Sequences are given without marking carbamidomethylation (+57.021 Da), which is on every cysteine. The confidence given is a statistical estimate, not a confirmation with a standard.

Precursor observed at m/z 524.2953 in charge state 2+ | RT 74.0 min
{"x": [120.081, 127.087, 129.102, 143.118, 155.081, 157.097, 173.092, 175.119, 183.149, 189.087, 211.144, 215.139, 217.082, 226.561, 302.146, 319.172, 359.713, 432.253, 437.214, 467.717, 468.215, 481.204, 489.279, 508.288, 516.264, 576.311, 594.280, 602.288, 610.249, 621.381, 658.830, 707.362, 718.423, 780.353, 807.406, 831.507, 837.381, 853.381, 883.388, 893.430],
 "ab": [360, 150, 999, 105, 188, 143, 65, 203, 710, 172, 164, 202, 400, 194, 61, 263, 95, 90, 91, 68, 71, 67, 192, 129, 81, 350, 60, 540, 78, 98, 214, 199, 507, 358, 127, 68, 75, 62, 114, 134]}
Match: SELPLSFVR
Match confidence: 0.98
Elemental formula: C48H78N12O14
Theoretical neutral mass: 1046.5760 Da
Explained intensity: 23%
Bonds covered: 4 of 8
Protein's organism: Fervidobacterium changbaicum
Observed mass: 1046.576 Da
Interpreted peaks:
y1	175.12
y4	508.29
y6	718.42
y6++	359.71
y7	831.51
b2	217.08
a2	189.09
imm F	120.08

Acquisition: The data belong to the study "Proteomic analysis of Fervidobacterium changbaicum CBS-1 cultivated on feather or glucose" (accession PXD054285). Sample organism: Fervidobacterium changbaicum. Enzymatic digestion was performed using trypsin. Spectrometer: Orbitrap Exploris 480.